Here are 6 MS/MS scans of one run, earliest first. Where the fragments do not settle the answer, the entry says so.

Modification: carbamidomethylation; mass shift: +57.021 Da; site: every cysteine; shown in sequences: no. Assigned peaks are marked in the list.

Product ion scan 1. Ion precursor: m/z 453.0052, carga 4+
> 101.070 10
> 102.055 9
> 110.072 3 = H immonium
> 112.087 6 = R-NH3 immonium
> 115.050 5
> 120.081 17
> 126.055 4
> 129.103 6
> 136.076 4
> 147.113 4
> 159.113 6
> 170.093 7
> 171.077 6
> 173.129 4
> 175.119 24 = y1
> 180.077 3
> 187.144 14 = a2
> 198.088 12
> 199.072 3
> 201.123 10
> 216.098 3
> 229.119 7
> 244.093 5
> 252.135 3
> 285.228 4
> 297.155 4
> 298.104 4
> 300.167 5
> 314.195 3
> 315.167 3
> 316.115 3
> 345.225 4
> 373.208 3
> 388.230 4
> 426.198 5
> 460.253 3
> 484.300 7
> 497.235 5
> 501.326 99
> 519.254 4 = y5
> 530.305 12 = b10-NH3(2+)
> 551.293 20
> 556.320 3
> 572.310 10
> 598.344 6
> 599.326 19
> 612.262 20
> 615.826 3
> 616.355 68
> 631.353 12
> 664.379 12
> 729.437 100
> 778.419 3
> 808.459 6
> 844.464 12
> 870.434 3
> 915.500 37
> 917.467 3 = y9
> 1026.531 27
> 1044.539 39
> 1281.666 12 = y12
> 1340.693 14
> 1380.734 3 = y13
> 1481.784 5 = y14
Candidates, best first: {"TIITVAHRPSTISAADR": 0.90}
Modifications: none
Precursor mass error: +0.7 ppm
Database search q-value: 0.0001
Precursor neutral mass: 1807.992 Da

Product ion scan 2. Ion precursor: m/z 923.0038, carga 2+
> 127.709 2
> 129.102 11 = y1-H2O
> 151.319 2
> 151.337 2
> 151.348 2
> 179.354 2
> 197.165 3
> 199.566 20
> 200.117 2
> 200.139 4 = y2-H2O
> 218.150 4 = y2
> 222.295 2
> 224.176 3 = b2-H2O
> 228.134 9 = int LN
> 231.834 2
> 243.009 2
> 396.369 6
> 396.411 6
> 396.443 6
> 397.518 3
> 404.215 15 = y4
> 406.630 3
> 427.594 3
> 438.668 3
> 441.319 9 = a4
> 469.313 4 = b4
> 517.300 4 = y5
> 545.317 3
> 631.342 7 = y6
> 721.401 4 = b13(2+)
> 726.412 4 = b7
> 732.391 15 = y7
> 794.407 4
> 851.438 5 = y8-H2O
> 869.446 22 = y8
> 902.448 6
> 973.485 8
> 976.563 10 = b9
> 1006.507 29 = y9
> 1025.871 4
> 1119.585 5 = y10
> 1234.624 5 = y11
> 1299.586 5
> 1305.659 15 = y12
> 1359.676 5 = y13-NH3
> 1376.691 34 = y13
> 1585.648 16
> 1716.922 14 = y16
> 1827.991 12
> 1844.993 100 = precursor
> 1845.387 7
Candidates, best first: {"KLNIAADIHHTNIGEAK": 0.99}
Modifications: none
Precursor mass error: +1.4 ppm
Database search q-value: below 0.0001
Precursor neutral mass: 1843.993 Da

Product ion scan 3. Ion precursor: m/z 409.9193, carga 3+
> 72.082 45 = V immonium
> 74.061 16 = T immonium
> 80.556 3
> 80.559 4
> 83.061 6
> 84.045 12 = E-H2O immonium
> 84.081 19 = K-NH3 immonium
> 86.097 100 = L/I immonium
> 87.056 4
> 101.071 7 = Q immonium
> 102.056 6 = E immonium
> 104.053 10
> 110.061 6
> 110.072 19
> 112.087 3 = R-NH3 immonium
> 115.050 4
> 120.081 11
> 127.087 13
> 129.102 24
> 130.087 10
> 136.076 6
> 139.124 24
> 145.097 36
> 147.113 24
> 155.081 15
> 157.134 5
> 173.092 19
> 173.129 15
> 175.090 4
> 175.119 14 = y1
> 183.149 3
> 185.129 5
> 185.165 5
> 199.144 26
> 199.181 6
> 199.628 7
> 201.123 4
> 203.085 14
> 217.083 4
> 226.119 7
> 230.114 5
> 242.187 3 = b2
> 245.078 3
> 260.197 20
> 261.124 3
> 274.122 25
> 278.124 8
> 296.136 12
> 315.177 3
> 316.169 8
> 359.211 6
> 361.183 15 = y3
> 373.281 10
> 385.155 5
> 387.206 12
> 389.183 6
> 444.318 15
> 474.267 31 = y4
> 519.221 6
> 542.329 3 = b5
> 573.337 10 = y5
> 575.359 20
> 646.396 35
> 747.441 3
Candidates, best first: {"KLATQLVLGER": 0.99}
Modifications: none
Precursor mass error: +1.1 ppm
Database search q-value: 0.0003
Precursor neutral mass: 1226.736 Da
Likely also present: ATAMAILK/2 at m/z 409.74, with 147.113 is y1; 173.092 is b2; 260.197 is y2; 373.281 is y3; 444.318 is y4; 575.359 is y5; 646.396 is y6; 747.441 is y7

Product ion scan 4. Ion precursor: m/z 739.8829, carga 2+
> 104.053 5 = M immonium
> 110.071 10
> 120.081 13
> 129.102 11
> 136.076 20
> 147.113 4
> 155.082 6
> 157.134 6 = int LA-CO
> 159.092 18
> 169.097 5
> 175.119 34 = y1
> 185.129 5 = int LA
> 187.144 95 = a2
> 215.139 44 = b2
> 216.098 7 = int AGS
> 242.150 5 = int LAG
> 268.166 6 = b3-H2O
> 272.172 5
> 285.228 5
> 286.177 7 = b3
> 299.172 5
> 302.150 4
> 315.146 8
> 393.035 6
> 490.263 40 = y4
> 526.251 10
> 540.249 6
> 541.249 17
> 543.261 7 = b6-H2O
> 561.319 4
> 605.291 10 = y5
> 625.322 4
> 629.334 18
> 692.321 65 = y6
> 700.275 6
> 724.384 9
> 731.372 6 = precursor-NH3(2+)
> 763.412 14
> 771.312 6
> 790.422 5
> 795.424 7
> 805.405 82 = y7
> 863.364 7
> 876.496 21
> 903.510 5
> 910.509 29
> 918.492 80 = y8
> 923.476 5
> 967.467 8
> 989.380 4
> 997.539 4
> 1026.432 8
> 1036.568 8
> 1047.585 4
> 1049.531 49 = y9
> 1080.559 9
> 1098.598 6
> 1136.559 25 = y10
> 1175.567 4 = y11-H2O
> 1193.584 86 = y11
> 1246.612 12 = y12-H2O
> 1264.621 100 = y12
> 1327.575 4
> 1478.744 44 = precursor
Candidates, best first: {"TLAGSMLLSDTVDR": 0.99}
Modifications: none
Precursor mass error: +4.5 ppm
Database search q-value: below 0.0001
Precursor neutral mass: 1477.751 Da
Likely also present: TLLIVTHDPGIASMADSCYR/3 at m/z 740.70, with 700.275 is y5; 771.312 is y6; 989.380 is y8; 1047.585 is b10; 1327.575 is y12

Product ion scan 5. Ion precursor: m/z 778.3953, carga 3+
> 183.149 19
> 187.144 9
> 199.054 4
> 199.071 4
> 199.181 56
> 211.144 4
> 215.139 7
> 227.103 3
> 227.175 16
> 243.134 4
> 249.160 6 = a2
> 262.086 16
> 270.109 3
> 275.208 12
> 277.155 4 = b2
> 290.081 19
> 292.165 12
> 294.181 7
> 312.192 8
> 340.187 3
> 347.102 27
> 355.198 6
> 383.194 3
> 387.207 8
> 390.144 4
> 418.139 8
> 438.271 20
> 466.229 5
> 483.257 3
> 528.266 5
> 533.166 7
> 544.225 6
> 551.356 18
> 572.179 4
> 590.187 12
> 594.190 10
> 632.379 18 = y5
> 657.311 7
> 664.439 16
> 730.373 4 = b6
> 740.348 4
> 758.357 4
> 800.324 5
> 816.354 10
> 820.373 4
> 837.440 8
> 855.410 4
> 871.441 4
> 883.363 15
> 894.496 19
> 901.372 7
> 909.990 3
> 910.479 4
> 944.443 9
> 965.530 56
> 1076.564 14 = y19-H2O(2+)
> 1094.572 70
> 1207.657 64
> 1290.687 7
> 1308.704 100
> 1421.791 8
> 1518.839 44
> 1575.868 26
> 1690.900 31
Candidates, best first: {"YLNPEIEQSPTSNDIPFIQK": 0.60}
Precursor neutral mass: 2332.164 Da

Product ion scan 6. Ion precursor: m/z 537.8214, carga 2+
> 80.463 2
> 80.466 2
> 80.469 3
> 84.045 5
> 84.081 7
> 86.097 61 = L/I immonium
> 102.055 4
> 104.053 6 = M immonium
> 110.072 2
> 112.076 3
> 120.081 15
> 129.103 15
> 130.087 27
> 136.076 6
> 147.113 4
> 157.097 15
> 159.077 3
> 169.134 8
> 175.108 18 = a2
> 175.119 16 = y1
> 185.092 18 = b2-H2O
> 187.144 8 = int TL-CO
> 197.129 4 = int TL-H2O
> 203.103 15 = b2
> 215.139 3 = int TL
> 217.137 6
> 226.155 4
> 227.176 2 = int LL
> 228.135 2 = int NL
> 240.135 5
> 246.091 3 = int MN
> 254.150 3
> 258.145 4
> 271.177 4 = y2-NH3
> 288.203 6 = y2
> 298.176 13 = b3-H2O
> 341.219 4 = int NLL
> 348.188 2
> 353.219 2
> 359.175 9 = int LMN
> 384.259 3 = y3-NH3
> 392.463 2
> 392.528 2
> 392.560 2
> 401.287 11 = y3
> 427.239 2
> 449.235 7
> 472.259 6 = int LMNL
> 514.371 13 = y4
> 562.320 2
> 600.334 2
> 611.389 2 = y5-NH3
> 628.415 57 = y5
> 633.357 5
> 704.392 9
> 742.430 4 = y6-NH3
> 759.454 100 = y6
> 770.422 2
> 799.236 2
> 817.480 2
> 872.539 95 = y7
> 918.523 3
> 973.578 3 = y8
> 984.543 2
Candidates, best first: {"TTLMNLLLR": 0.99}
Modifications: none
Precursor mass error: +1.4 ppm
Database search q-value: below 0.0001
Precursor neutral mass: 1073.628 Da

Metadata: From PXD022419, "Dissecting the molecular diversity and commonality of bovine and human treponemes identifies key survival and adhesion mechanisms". Recorded for this sample: organism: Treponema phagedenis; material: cell pellet. The digesting enzyme was trypsin. The instrument used was Q Exactive.